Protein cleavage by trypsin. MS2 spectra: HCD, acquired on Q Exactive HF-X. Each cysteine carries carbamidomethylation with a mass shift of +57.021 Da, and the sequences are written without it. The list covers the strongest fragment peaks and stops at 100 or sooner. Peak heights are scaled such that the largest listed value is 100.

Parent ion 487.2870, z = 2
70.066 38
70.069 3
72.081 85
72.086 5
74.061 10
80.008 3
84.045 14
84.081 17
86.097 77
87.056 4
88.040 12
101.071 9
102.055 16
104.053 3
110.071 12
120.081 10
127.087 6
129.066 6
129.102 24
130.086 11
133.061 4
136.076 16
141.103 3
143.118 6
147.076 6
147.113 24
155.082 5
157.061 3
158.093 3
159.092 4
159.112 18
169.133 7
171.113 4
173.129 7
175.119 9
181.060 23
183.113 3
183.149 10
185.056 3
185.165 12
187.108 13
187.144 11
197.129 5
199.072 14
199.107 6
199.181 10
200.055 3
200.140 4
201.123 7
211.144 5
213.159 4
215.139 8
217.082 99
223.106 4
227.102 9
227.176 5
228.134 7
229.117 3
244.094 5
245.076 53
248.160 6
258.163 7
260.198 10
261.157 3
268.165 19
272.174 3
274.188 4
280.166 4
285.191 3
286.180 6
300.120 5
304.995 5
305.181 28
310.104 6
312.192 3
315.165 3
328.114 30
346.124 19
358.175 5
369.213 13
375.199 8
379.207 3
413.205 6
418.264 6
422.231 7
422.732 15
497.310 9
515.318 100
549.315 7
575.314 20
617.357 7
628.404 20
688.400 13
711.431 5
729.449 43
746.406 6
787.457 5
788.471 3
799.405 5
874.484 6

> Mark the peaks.
y1 +K = 147.113 | y2 +N = 261.157 | y3 +N = 375.199 | y5 +SI = 575.314 | y6 +I = 688.400 | y7 +V = 787.457 | b2 +VS = 187.108 | b3 +V = 286.180 | y1-18 = 129.102 | y1-17 = 130.086 | y3-17 = 358.175 | b3-18 = 268.165 | a2 = 159.112 | internal SIN = 315.165 | imm V = 72.081 | imm K-17 = 84.081 | imm L/I = 86.097 | imm N = 87.056

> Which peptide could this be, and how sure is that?
VSVISINNK
Probability correct: 99%

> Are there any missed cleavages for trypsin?
Count: 0.

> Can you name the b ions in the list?
b2 and b3.